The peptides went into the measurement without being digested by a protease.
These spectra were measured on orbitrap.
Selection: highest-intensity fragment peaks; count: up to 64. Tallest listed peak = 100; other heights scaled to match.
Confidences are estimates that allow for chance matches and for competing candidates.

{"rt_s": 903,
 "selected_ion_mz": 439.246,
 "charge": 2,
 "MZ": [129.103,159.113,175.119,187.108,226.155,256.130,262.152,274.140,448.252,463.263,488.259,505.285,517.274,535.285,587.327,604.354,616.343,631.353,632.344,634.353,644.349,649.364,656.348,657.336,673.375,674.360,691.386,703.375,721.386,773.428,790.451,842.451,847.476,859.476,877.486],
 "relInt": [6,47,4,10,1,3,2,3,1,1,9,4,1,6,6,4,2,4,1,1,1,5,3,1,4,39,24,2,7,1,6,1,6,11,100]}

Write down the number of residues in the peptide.
The peptide has 8 residues.

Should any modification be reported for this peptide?
No, none.

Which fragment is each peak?
159.113,a2
175.119,y1
187.108,b2
256.130,b3-H2O
262.152,y2
274.140,b3
488.259,y4-NH3
505.285,y4
587.327,y5-NH3
604.354,y5
616.343,b6
673.375,y6-H2O
674.360,y6-NH3
691.386,y6
703.375,b7
773.428,y7-NH3
790.451,y7
877.486,prec

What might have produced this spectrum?
SVSVSRSR
Probability: 99%